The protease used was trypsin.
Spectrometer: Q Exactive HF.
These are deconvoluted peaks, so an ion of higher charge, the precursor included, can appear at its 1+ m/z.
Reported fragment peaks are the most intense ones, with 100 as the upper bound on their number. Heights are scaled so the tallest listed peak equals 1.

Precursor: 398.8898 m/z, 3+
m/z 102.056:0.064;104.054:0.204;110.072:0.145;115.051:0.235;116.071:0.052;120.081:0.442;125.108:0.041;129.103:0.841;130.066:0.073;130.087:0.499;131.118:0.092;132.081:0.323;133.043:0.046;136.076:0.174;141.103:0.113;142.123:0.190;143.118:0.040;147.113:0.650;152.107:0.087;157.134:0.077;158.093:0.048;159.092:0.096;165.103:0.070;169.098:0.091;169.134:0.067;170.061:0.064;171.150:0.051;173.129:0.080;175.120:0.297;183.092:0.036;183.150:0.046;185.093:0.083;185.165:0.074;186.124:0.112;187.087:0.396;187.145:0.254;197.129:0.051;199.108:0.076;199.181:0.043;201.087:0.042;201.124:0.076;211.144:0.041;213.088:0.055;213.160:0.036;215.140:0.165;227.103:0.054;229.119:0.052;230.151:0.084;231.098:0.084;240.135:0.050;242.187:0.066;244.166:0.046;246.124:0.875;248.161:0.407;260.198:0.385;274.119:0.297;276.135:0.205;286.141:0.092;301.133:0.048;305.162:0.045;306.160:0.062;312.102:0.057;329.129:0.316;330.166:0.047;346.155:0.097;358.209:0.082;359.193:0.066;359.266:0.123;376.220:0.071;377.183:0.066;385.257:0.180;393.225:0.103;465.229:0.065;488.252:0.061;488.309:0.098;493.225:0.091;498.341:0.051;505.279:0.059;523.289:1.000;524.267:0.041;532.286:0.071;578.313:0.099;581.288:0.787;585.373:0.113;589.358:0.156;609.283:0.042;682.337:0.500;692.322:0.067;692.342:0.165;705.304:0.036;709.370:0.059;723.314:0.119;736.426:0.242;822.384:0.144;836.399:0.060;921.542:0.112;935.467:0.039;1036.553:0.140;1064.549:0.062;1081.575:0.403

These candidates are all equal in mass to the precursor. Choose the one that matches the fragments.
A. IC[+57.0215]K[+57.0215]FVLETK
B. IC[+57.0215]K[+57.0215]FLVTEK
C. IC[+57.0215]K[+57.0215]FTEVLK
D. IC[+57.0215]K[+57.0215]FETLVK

Choose C, IC[+57.0215]K[+57.0215]FTEVLK. In terms of matched b and y ions, the counts are 7 for A, 6 for B, 11 for C and 8 for D.

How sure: very likely, 90%
Fragment ions: 246.12 [a2+] | 129.10 [y1-H2O+] | 147.11 [y1+] | 130.09 [y1-NH3+] | 120.08 [immonium F] | 1081.58 [y8+] | 260.20 [y2+] | 274.12 [b2+] | 736.43 [y6+] | 589.36 [y5+] | 359.27 [y3+] | 921.54 [y7+] | 488.31 [y4+] | 493.23 [C[+57.0215]K[+57.0215]F internal] | 532.29 [y8-H2O++] | 242.19 [y2-H2O+] | 102.06 [immonium E] | 1064.55 [y8-NH3+] | 836.40 [b6+] | 330.17 [TEV internal] | 133.04 [immonium C(cam)] | 935.47 [b7+]